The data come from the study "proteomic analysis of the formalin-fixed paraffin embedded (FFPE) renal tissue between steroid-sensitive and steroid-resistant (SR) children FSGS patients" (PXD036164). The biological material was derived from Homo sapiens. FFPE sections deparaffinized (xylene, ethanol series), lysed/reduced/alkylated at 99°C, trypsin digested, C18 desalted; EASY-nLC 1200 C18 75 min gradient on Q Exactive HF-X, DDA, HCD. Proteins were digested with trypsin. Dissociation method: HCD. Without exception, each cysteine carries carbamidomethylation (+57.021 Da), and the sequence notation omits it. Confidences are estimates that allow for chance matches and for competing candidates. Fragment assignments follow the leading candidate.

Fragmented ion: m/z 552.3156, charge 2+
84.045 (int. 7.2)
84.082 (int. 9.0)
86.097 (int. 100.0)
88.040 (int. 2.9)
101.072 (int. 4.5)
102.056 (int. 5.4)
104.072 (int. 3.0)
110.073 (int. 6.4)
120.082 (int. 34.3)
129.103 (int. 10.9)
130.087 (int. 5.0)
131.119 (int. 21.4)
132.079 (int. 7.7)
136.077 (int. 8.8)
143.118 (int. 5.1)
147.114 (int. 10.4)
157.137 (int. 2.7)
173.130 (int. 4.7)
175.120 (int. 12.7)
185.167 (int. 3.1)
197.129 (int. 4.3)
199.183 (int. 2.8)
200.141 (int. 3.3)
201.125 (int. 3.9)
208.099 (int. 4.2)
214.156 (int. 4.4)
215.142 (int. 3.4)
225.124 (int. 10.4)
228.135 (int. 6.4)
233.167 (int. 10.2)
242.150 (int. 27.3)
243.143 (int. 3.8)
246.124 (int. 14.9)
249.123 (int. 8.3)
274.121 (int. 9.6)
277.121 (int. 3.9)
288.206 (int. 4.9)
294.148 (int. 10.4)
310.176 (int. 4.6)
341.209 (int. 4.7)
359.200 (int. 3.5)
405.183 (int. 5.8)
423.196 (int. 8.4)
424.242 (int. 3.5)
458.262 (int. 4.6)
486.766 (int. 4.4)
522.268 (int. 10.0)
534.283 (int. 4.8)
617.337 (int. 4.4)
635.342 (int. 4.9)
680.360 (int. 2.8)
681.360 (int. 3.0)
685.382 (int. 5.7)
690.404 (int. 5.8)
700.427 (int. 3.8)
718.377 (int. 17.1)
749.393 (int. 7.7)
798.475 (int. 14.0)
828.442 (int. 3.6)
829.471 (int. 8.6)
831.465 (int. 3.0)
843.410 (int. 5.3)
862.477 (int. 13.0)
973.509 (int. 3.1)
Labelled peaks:
m/z 147.114: y1 +K
m/z 294.148: y2 +M[Oxidation]
m/z 423.196: y3 +E
m/z 522.268: y4 +V
m/z 635.342: y5 +I
m/z 749.393: y6 +N
m/z 862.477: y7 +L
m/z 242.150: b2 +LQ
m/z 129.103: y1-18
m/z 130.087: y1-17
m/z 277.121: y2-17
m/z 405.183: y3-18
m/z 458.262: y4-64
m/z 617.337: y5-18
m/z 798.475: y7-64
m/z 973.509: y8-17
m/z 486.766: y8-18^2
m/z 225.124: b2-17
m/z 214.156: a2
m/z 200.141: int. LN-28
m/z 228.135: int. LN
m/z 84.045: imm. E-18
m/z 84.082: imm. K-17
m/z 86.097: imm. L/I
m/z 101.072: imm. Q
m/z 102.056: imm. E
Hits:
  LQLNIVEM[Oxidation]K	0.99
Formula: C48H86N12O15S
Mass error: +10.0 ppm
Backbone bonds with an ion: 7 of 8
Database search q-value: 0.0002
Source protein: N(G),N(G)-dimethylarginine dimethylaminohydrolase 1 (DDAH1, O94760)
Position in protein: 112-120
Residues the ladder does not order: L1-Q2